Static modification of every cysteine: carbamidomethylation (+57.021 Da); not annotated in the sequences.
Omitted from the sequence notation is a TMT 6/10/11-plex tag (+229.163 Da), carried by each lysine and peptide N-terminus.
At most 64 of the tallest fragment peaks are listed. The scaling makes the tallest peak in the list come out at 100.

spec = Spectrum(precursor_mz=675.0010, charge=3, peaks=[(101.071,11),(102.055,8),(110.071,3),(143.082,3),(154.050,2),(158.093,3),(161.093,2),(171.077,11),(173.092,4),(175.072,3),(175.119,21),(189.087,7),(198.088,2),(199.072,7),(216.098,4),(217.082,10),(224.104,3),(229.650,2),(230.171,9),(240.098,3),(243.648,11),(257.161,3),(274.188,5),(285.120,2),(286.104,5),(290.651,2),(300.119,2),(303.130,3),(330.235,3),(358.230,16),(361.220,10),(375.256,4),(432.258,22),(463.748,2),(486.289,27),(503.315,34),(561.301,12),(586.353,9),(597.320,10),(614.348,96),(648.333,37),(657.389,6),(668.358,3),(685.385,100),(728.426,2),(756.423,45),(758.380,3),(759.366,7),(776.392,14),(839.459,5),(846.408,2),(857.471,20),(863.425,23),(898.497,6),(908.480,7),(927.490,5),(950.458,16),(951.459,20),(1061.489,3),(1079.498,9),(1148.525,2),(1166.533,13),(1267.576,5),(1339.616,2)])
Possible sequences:
1. QQQAATSESSQSEASVR	very strong
Chemical formula: C77[13C]4H136N25[15N]O34
Matched intensity: 84%
Cleavages seen: 16 of 16
Protein: E3 ubiquitin-protein ligase HUWE1 (HUWE1, Q7Z6Z7)
Location: 3788-3804
Taxon: Homo sapiens
Order not fixed by the main ion series: none
Marked peaks:
* 685.385 = b4
* 614.348 = b3
* 756.423 = b5
* 648.333 = y6
* 486.289 = b2
* 863.425 = y8
* 432.258 = y4
* 175.119 = y1
* 857.471 = b6
* 950.458 = y9
* 358.230 = b1
* 776.392 = y7
* 1166.533 = y11
* 561.301 = y5
* 101.071 = immonium Q
* 171.077 = internal TS-H2O
* 361.220 = y3
* 597.320 = b3-NH3
* 217.082 = internal SE
* 1079.498 = y10
* 586.353 = a3
* 230.171 = tag ion
* 102.055 = immonium E
* 199.072 = internal SE-H2O
* 759.366 = y7-NH3
* 189.087 = internal TS
* 657.389 = a4
* 1267.576 = y12
* 274.188 = y2
* 839.459 = b6-H2O
* 216.098 = internal SQ
* 173.092 = internal AT
* 1061.489 = y10-H2O
* 158.093 = y1-NH3
* 758.380 = y7-H2O
* 143.082 = internal AA
* 175.072 = internal SS
* 668.358 = b4-NH3
* 303.130 = internal SSQ
* 330.235 = a1
* 257.161 = y2-NH3
* 285.120 = internal SSQ-H2O
* 161.093 = internal TS-CO
* 198.088 = internal SQ-H2O
* 728.426 = a5
* 1148.525 = y11-H2O

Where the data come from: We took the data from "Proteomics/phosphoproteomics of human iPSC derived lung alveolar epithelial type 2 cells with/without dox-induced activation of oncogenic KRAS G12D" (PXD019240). The sample was obtained from Homo sapiens. Sample details: strain: iPSC line with NKX2-1 GFP and SFTPC tdTomato reporters; material: iPSC-derived alveolar epithelial type 2 cells; genotype: doxycycline-inducible KRAS G12D in AAVS1; extract: whole proteome; tmt mix: doxycycline vs vehicle. Enzyme: trypsin. Instrument = Q Exactive HF-X. The peak lists were processed by MaxQuant, which moves fragments of known charge to their 1+ m/z.